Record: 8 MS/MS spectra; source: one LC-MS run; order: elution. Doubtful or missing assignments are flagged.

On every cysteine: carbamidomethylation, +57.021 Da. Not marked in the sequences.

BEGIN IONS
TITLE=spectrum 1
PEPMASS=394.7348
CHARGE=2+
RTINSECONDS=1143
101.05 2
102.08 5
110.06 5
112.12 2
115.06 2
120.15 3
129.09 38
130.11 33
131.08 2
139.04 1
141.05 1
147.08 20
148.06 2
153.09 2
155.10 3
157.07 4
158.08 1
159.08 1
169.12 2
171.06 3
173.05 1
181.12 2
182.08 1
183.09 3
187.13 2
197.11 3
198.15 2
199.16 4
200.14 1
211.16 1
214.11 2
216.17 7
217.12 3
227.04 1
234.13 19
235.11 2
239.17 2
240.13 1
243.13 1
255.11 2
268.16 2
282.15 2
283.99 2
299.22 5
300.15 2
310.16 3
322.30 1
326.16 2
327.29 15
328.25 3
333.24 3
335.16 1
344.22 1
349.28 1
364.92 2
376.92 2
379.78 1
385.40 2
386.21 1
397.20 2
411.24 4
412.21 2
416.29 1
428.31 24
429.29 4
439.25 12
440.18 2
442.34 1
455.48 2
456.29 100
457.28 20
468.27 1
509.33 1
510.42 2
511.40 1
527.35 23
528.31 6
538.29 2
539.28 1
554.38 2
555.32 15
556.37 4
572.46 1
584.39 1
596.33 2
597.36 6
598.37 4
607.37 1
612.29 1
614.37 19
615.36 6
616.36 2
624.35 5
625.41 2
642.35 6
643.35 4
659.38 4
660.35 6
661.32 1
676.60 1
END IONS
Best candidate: RGLEVSK (confidence 75%)
Peak annotations:
| m/z | ion |
|---|---|
| 147.08 | y1 |
| 234.13 | y2 |
| 333.24 | y3 |
| 327.29 | b3 |
| 456.29 | b4 |
| 555.32 | b5 |
| 642.35 | b6 |
| 216.17 | y2-H2O |
| 197.11 | b2-NH3 |
| 310.16 | b3-NH3 |
| 439.25 | b4-NH3 |
| 538.29 | b5-NH3 |
| 624.35 | b6-H2O |
| 129.09 | a1 |
| 299.22 | a3 |
| 428.31 | a4 |
| 527.35 | a5 |
| 614.37 | y6-H2O or a6 |
| 440.18 | b4-NH3 isotope |
| 457.28 | b4 isotope |
| 556.37 | b5 isotope |
| 625.41 | b6-H2O isotope |

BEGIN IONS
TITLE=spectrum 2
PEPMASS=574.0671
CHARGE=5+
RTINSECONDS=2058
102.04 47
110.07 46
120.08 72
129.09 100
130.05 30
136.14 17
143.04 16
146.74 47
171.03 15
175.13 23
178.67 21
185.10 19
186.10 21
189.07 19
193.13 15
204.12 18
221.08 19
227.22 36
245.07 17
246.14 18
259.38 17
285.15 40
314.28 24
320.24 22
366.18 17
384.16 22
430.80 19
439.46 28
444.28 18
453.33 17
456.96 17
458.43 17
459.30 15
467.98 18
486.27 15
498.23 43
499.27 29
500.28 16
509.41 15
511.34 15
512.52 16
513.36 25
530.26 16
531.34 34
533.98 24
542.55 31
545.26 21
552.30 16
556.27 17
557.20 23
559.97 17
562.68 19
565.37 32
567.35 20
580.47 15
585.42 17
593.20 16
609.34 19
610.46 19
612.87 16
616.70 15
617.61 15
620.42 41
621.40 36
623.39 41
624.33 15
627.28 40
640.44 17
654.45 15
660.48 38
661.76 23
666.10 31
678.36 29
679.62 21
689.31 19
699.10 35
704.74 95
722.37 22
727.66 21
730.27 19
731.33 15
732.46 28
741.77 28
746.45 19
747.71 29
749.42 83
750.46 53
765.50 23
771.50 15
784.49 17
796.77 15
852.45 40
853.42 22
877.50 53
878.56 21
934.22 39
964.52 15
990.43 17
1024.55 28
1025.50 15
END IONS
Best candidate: HM(ox)VNEEDENQDRETVFKEYRPGK (confidence 99%)
Theoretical neutral mass: 2865.2988 Da | Explained intensity: 35% | Source protein: Nexilin (Nexn, Q7TPW1) | Position in protein: 218-240 | Organism: Mus musculus
Peak annotations:
| m/z | ion |
|---|---|
| 204.12 | y2 |
| 620.42 | y5 |
| 749.42 | y6 |
| 877.50 | y7 |
| 1024.55 | y8 |
| 934.22 | y15^2 |
| 623.39 | y15^3 |
| 666.10 | y16^3 |
| 704.74 | y17^3 |
| 285.15 | b2 |
| 143.04 | b2^2 |
| 384.16 | b3 |
| 498.23 | b4 |
| 627.28 | b5 |
| 314.28 | b5^2 |
| 129.09 | y1-H2O |
| 186.10 | y2-H2O |
| 366.18 | b3-H2O |
| 110.07 | Imm-H |
| 120.08 | Imm-F |
| 136.14 | Imm-Y |
| 878.56 | y7 isotope |
| 1025.50 | y8 isotope |

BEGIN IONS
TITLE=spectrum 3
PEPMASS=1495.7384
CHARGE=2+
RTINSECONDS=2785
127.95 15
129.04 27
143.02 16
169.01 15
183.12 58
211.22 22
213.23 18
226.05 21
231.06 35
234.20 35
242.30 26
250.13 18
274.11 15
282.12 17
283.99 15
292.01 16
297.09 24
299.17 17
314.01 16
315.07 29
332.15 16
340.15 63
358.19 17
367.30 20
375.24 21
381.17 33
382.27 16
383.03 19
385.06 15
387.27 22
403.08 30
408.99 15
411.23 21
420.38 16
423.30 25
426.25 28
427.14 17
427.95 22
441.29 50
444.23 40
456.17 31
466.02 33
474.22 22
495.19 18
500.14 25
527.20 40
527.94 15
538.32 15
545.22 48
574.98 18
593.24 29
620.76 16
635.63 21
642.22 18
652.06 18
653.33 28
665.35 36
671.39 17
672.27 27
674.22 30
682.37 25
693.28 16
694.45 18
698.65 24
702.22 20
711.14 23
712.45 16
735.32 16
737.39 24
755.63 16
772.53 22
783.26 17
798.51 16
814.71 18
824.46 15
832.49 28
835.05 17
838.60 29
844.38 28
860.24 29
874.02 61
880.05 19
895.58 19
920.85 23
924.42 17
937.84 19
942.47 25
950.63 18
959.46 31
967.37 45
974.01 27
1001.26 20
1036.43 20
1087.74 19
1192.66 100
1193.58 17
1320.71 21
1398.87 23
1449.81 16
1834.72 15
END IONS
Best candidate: AAATETPIETSTAPSLEGAPKETSETSVSK (confidence 99%)
Theoretical neutral mass: 2989.4615 Da | Explained intensity: 24% | Source protein: Nascent polypeptide-associated complex subunit alpha, muscle-specific form (Naca, P70670) | Position in protein: 1681-1710 | Organism: Mus musculus
Peak annotations:
| m/z | ion |
|---|---|
| 234.20 | y2 |
| 420.38 | y4 |
| 967.37 | y9 |
| 1192.66 | y11 |
| 1320.71 | y13 |
| 1449.81 | y14 |
| 874.02 | y17^2 |
| 143.02 | b2 |
| 444.23 | b5 |
| 545.22 | b6 |
| 642.22 | b7 |
| 129.04 | y1-H2O |
| 297.09 | b4-H2O |
| 426.25 | b5-H2O |
| 527.20 | b6-H2O |
| 737.39 | y7 or b8-H2O |
| 1193.58 | y11 isotope |

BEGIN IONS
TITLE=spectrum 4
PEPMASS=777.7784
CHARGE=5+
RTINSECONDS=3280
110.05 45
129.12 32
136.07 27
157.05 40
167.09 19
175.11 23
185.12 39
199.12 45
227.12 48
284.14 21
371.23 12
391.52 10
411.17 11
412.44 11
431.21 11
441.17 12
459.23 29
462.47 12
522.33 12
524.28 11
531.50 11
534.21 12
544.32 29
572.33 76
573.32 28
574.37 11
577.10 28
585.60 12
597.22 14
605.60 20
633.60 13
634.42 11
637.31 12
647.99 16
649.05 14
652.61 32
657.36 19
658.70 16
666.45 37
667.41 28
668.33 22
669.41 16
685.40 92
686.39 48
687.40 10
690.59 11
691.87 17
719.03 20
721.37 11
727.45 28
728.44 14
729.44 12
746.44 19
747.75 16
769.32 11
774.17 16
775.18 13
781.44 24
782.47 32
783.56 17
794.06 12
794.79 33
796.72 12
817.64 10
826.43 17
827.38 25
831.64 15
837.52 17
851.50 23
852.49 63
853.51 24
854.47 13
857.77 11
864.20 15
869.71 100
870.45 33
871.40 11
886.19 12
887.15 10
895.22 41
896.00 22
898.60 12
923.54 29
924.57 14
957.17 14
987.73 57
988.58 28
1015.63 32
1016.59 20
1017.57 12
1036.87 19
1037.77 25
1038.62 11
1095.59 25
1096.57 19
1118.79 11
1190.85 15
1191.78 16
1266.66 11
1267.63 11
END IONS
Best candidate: SFSHLLPSPEPSPEGSYVGQHSQGLGGHYADSYLKR (confidence 99%)
Theoretical neutral mass: 3883.8554 Da | Explained intensity: 47%
Peak annotations:
| m/z | ion |
|---|---|
| 175.11 | y1 |
| 666.45 | y5 |
| 781.44 | y6 |
| 852.49 | y7 |
| 1015.63 | y8 |
| 1266.66 | y11 |
| 690.59 | y12^2 |
| 719.03 | y13^2 |
| 826.43 | y15^2 |
| 895.22 | y16^2 |
| 987.73 | y18^2 |
| 1118.79 | y20^2 |
| 1190.85 | y22^2 |
| 869.71 | y24^3 |
| 459.23 | b4 |
| 572.33 | b5 |
| 685.40 | b6 |
| 782.47 | b7 |
| 1095.59 | b10 |
| 157.05 | y1-H2O |
| 851.50 | b8-H2O |
| 431.21 | a4 |
| 544.32 | a5 |
| 110.05 | Imm-H |
| 136.07 | Imm-Y |
| 573.32 | b5 isotope |
| 686.39 | b6 isotope |
| 783.56 | b7 isotope |
| 853.51 | y7 isotope |
| 1016.59 | y8 isotope |
| 1096.57 | b10 isotope |
| 1267.63 | y11 isotope |

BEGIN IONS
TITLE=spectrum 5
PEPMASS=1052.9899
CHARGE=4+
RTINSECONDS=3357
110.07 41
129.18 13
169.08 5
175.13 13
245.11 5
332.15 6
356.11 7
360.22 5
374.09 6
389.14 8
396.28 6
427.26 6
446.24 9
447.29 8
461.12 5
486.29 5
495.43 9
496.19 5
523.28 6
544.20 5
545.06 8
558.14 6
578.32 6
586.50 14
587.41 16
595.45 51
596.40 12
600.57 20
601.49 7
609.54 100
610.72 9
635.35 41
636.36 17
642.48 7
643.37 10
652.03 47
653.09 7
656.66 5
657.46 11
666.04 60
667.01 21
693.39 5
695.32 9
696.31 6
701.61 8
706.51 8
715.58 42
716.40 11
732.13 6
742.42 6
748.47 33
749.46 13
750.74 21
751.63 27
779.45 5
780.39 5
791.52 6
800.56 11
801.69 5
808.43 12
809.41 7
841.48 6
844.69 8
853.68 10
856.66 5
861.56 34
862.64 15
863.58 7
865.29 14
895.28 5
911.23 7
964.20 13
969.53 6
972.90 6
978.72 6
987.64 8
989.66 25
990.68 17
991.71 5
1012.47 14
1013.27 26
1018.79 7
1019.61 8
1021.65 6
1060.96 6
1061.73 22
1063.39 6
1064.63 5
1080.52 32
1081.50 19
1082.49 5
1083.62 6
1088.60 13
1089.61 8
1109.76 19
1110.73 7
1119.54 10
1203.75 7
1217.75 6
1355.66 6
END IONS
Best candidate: CGSGPVHISGQHLVAVEEDAESEDEDEEDVKLLGMSGKR (confidence 99%)
Theoretical neutral mass: 4207.9274 Da | Explained intensity: 46% | Source protein: Nucleophosmin (Npm1, Q61937) | Position in protein: 104-142 | Organism: Mus musculus
Peak annotations:
| m/z | ion |
|---|---|
| 175.13 | y1 |
| 360.22 | y3 |
| 578.32 | y5 |
| 635.35 | y6 |
| 748.47 | y7 |
| 861.56 | y8 |
| 989.66 | y9 |
| 495.43 | y9^2 |
| 1088.60 | y10 |
| 1203.75 | y11 |
| 853.68 | y15^2 |
| 1083.62 | y19^2 |
| 695.32 | b7 |
| 808.43 | b8 |
| 1080.52 | b11 |
| 609.54 | b12^2 |
| 666.04 | b13^2 |
| 715.58 | b14^2 |
| 800.56 | b16^2 |
| 110.07 | Imm-H |
| 636.36 | y6 isotope |
| 749.46 | y7 isotope |
| 809.41 | b8 isotope |
| 862.64 | y8 isotope |
| 990.68 | y9 isotope |
| 1081.50 | b11 isotope |
| 1089.61 | y10 isotope |

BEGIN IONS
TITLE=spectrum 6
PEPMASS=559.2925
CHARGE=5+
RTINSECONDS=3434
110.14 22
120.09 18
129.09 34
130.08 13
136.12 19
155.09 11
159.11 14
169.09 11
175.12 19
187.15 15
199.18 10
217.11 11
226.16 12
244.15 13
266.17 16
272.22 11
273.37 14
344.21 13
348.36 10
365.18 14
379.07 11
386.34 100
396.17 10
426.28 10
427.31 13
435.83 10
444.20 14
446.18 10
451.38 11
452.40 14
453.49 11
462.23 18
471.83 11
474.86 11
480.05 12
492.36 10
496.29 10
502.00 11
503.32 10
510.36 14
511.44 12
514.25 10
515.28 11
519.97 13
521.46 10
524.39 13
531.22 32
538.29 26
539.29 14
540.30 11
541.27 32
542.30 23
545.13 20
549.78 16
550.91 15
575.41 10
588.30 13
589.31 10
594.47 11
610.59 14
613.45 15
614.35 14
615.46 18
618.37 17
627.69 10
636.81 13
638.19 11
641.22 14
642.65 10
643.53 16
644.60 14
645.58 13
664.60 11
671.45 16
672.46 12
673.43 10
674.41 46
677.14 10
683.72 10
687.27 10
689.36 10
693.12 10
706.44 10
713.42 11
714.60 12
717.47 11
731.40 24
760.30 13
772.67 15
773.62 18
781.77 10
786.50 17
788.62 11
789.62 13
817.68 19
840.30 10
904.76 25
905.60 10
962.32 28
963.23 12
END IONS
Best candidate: none found

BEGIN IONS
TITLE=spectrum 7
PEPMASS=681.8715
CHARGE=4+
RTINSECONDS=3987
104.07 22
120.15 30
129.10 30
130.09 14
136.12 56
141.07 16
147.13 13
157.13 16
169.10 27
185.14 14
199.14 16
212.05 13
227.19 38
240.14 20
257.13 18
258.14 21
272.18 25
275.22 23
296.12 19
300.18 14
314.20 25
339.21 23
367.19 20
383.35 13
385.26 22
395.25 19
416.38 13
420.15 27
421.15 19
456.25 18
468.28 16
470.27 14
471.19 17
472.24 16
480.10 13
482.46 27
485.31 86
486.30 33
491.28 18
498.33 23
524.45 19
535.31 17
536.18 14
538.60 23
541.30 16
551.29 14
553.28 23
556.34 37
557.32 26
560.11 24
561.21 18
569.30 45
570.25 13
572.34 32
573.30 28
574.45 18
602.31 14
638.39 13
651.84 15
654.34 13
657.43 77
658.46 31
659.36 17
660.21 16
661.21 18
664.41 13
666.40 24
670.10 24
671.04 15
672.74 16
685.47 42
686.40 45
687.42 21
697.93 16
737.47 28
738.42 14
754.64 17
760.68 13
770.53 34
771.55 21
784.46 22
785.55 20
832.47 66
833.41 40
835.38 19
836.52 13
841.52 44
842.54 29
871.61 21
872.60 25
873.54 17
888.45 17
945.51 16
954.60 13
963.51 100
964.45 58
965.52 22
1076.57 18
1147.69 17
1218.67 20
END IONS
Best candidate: KGPTAFTEMLAAPAPESALAITAPIQK (confidence 99%)
Theoretical neutral mass: 2723.4568 Da | Explained intensity: 43% | Source protein: Nascent polypeptide-associated complex subunit alpha, muscle-specific form (Naca, P70670) | Position in protein: 1780-1806 | Organism: Mus musculus
Peak annotations:
| m/z | ion |
|---|---|
| 147.13 | y1 |
| 275.22 | y2 |
| 485.31 | y4 |
| 556.34 | y5 |
| 657.43 | y6 |
| 770.53 | y7 |
| 841.52 | y8 |
| 954.60 | y9 |
| 670.10 | y13^2 |
| 602.31 | b6 |
| 832.47 | b8 |
| 963.51 | b9 |
| 482.46 | b9^2 |
| 1076.57 | b10 |
| 1147.69 | b11 |
| 1218.67 | b12 |
| 129.10 | y1-H2O |
| 258.14 | y2-NH3 |
| 468.28 | y4-NH3 |
| 169.10 | b2-NH3 |
| 367.19 | b4-NH3 |
| 686.40 | b7-NH3 |
| 945.51 | b9-H2O |
| 104.07 | Imm-M |
| 120.15 | Imm-F |
| 486.30 | y4 isotope |
| 687.42 | b7-NH3 isotope |
| 771.55 | y7 isotope |
| 833.41 | b8 isotope |
| 842.54 | y8 isotope |
| 964.45 | b9 isotope |

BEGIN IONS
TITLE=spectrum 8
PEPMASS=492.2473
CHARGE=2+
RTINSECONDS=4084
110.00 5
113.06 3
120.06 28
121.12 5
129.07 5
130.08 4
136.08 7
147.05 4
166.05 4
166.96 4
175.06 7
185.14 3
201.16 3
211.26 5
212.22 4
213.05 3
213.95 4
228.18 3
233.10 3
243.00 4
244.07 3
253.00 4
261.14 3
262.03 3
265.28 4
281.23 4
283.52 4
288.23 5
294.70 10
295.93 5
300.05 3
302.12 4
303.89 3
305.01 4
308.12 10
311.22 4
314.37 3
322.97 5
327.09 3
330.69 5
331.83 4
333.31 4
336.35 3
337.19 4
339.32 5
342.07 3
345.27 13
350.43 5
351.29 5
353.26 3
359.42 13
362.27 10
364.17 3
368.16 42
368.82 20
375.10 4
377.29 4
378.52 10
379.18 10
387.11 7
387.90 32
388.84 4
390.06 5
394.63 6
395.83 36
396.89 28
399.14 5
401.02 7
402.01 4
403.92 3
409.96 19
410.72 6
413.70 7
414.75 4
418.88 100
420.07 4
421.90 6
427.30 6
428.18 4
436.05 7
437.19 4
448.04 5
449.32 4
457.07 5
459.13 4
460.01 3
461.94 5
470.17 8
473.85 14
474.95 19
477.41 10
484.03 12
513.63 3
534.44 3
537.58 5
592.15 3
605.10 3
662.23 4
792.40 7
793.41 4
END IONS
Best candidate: unassigned

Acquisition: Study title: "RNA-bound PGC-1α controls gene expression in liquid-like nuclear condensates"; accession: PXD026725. Material from Mus musculus was analysed. Digestion enzyme: trypsin. Low-resolution MS/MS; allow 0.5 m/z on fragment masses.